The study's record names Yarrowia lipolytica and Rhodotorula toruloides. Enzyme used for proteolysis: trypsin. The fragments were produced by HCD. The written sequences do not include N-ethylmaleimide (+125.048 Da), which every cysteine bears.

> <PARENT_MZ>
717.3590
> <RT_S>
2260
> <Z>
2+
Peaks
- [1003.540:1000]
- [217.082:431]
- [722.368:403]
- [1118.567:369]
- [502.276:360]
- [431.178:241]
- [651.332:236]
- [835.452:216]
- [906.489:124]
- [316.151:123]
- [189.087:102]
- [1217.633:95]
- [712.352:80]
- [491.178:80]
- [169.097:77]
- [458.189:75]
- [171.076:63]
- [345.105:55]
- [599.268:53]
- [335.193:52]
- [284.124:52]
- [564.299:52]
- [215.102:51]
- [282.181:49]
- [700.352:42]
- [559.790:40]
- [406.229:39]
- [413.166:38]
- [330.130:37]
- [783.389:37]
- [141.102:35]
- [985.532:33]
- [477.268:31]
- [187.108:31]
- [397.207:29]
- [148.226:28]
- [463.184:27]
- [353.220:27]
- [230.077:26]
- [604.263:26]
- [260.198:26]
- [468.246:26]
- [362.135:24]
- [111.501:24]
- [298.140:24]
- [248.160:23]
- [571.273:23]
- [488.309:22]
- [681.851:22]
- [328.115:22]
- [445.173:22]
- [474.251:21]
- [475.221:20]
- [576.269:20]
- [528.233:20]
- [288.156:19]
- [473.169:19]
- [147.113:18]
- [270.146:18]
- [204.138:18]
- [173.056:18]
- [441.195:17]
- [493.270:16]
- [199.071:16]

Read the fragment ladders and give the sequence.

The uncharged mass of the precursor at m/z 717.3590 (2+) is 1432.703 Da.

y series, C-terminal residue first, counted from water plus a proton (19.018):
y1 147.113: +128.095 = K
y2 248.160: +101.047 = T
y3 335.193: +87.033 = S
y4 406.229: +71.036 = A
y5 477.268: +71.039 = A
y6 564.299: +87.031 = S
y7 651.332: +87.033 = S
y8 722.368: +71.036 = A
y9 835.452: +113.084 = L/I
y10 906.489: +71.037 = A
y11 1003.540: +97.051 = P
y12 1118.567: +115.027 = D
y13 1217.633: +99.066 = V
From the final y ion to the whole peptide (MH+): 216.08 = a gap that may be D + T, or E + S (this step gives no order)

b ladder (N-terminus first), start = proton (1.007):
b2 217.082: +216.075 = a gap that may be D + T, or E + S (this step gives no order)
b3 316.151: +99.069 = V
b4 431.178: +115.027 = D
b5 528.233: +97.055 = P
b6 599.268: +71.035 = A
b7 712.352: +113.084 = L/I
b8 783.389: +71.037 = A

These singly charged ions give only part of the sequence: <gap 216.075>VDPALASSAASTK. Any L could be I.

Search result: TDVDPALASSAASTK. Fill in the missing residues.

TD weighs 216.075, for the gap of 216.075.
Peptide mass: 1432.705 Da (calculated).

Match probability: 99%
Marked peaks: [(147.113, "y1+"), (248.160, "y2+"), (335.193, "y3+"), (406.229, "y4+"), (477.268, "y5+"), (564.299, "y6+"), (651.332, "y7+"), (722.368, "y8+"), (835.452, "y9+"), (906.489, "y10+"), (1003.540, "y11+"), (502.276, "y11++"), (1118.567, "y12+"), (559.790, "y12++"), (1217.633, "y13+"), (217.082, "b2+"), (316.151, "b3+"), (431.178, "b4+"), (528.233, "b5+"), (599.268, "b6+"), (712.352, "b7+"), (783.389, "b8+"), (985.532, "y11-H2O+"), (493.270, "y11-H2O++"), (199.071, "b2-H2O+"), (298.140, "b3-H2O+"), (413.166, "b4-H2O+"), (189.087, "a2+"), (288.156, "a3+"), (571.273, "a6+"), (141.102, "int(PA-CO)"), (169.097, "int(PA)"), (187.108, "int(DV-CO)"), (215.102, "int(DV)"), (282.181, "int(PAL)"), (284.124, "int(DPA)"), (330.130, "int(DVD)"), (353.220, "int(PALA)"), (397.207, "int(DPAL)")]